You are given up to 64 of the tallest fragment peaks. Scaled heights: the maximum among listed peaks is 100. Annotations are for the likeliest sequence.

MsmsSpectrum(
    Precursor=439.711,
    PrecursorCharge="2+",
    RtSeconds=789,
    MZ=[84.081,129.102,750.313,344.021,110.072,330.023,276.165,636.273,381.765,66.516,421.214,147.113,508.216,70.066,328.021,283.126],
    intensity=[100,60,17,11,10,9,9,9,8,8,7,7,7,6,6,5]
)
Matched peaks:
147.113 → y1
508.216 → y4
636.273 → y5
750.313 → y6
129.102 → y1-H2O
70.066 → Imm-P
84.081 → Imm-K-NH3
Assignment: KNQPPS[Phospho]K [very strong, 99%]
Formula: C34H60N11O14P; Share of listed intensity explained: 74%; Cleavages seen: 4 of 6; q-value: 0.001; Order not shown by the fragments: P4-S6

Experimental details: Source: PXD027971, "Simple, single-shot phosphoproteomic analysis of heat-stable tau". The study's record names Macaca mulatta and Rattus norvegicus. Sample conditions: material: dorsolateral prefrontal cortex; time: 25.3 years of age; age group: aged; extract: heat-stable fraction, total lysate (unenriched). Proteolysis: trypsin. Instrument used: Q Exactive.